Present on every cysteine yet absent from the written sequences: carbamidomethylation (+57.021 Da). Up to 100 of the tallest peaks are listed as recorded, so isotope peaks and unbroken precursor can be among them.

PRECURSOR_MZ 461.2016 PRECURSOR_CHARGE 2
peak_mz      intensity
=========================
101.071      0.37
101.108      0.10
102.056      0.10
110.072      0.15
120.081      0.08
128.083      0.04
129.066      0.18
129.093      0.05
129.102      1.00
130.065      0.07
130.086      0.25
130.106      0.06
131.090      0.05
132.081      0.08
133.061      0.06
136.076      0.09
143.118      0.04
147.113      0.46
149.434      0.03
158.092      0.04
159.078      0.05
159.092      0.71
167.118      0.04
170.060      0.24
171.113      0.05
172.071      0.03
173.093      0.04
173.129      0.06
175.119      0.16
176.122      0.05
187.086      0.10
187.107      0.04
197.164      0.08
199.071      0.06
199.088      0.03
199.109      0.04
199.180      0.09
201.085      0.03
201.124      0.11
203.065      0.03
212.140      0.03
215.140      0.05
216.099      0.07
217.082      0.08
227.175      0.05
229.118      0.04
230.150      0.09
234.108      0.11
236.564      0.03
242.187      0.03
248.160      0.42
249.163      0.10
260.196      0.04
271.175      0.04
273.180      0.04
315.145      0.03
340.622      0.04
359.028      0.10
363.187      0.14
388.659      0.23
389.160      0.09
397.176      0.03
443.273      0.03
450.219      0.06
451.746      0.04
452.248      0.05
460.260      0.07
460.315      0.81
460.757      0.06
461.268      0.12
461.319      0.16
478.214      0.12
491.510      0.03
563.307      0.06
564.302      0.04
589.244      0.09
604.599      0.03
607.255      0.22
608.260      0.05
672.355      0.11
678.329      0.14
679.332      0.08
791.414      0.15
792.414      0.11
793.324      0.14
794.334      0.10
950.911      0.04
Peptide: GAWEDSEK
Confidence: 99%
PTMs: none
Calculated monoisotopic mass: 920.3876 Da
Mass error: +1.2 ppm
Cleavages seen: 5 of 7
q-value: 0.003
Residues whose order the peaks leave open: G1-A2, S6-E7
Marked peaks: 129.102 = y1-H2O, 159.092 = Imm-W, 147.113 = y1, 101.071 = a2, 130.086 = y1-NH3, 388.659 = y6-NH3^2+, 607.255 = y5, 129.066 = b2, 363.187 = y3, 478.214 = y4, 101.108 = Imm-K, 102.056 = Imm-E, 589.244 = y5-H2O, 389.160 = y6-NH3^2+ isotope, 130.106 = y1-H2O isotope, 608.260 = y5 isotope, 131.090 = y1-NH3 isotope, 397.176 = y6^2+, 315.145 = b3

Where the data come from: Enzymatic digestion was performed using trypsin. The measurements used Q Exactive HF as the mass spectrometer and HCD for fragmentation.